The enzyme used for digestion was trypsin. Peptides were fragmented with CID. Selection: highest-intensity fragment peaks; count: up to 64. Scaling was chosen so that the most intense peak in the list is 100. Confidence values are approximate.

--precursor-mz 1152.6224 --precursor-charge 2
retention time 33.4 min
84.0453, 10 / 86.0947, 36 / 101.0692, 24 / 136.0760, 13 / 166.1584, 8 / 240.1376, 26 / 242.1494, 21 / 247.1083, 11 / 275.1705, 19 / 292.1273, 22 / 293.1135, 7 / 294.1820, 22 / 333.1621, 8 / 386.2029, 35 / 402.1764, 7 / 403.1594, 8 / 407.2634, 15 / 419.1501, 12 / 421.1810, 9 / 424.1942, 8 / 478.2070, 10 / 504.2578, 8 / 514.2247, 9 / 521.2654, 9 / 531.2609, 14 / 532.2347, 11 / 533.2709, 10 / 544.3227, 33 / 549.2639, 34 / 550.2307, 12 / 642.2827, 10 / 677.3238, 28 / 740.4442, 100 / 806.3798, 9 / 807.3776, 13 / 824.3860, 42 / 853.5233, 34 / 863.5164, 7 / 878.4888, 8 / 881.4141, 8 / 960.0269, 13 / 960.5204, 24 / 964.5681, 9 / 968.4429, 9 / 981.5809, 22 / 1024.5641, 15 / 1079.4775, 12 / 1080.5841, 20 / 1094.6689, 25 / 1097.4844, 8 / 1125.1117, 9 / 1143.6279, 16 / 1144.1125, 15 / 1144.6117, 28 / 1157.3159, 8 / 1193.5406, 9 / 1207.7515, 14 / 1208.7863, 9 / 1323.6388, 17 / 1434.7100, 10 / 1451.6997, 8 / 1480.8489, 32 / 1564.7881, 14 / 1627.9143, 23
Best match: GSLQYQFGSELLQLPVHLFK
Estimated confidence: almost certain
Error: -0.5 ppm
Explained intensity: 81%
Cleavages seen: 15 of 19
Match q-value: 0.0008
Observed mass: 2303.230 Da
Peak labels: 740.4442: y6, 824.3860: b7, 86.0947: imm(L/I), 386.2029: b4, 853.5233: y7, 549.2639: b5, 544.3227: y4, 1480.8489: y13, 677.3238: b6, 1144.6117: prec-NH3(2+) M+1, 240.1376: b3-H2O, 1094.6689: y9, 960.5204: y16(2+) M+1, 101.0692: imm(Q), 1627.9143: y14, 981.5809: y8, 294.1820: y2, 292.1273: int. QY, 242.1494: int. LQ, 1080.5841: y18(2+), 1323.6388: b12, 1143.6279: prec-H2O(2+), 407.2634: y3, 1144.1125: prec-NH3(2+), 1207.7515: y10, 1564.7881: b14, 531.2609: b5-H2O, 960.0269: y16(2+), 136.0760: imm(Y), 807.3776: b7-NH3, 1079.4775: b10-H2O, 532.2347: b5-NH3, 84.0453: imm(E-H2O), 533.2709: int. LQYQ, 1193.5406: b11-NH3, 968.4429: b9, 806.3798: b7-H2O, 964.5681: y8-NH3, 521.2654: a5, 878.4888: y15(2+), 1451.6997: b13, 1097.4844: b10, 881.4141: b8